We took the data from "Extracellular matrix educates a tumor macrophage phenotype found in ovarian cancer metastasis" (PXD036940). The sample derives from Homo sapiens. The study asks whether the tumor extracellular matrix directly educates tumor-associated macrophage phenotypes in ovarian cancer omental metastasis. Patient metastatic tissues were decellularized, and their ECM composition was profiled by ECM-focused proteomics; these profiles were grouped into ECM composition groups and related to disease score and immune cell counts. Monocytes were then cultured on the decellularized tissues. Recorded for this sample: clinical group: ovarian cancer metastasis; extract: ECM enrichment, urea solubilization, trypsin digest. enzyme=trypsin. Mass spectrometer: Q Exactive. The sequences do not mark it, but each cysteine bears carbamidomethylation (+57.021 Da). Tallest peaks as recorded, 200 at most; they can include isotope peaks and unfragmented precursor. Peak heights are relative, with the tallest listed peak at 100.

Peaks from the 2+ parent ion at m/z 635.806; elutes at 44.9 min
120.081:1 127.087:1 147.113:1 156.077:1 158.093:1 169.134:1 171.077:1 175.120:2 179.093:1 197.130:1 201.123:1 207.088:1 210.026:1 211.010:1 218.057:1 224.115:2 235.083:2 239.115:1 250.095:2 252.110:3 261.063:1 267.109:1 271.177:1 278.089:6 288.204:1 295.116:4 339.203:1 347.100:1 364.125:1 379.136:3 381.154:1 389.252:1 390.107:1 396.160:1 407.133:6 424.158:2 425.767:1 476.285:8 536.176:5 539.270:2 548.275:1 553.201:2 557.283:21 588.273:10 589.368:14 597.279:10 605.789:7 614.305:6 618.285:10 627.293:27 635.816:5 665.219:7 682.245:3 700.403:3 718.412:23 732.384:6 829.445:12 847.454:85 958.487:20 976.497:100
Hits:
1. (carb)-NHEEEISTLR	90%
Modifications: carbamylation on the N-terminus | Molecular formula: C51H83N17O21 | Monoisotopic mass: 1269.5949 Da | Intensity explained: 83% | Species: Homo sapiens | Observed mass: 1269.597 Da
Peak assignments:
158.093 → y1-NH3
175.120 → y1
201.123 → internal IS
239.115 → internal HE-CO
267.109 → internal HE
271.177 → y2-NH3
278.089 → b2-NH3
288.204 → y2
295.116 → b2
389.252 → y3
396.160 → a3
407.133 → b3-NH3
424.158 → b3
476.285 → y4
536.176 → b4-NH3
548.275 → y9-H2O^2
553.201 → b4
557.283 → y9^2
589.368 → y5
627.293 → precursor-NH3^2
665.219 → b5-NH3
682.245 → b5
700.403 → y6-H2O
718.412 → y6
829.445 → y7-H2O
847.454 → y7
958.487 → y8-H2O
976.497 → y8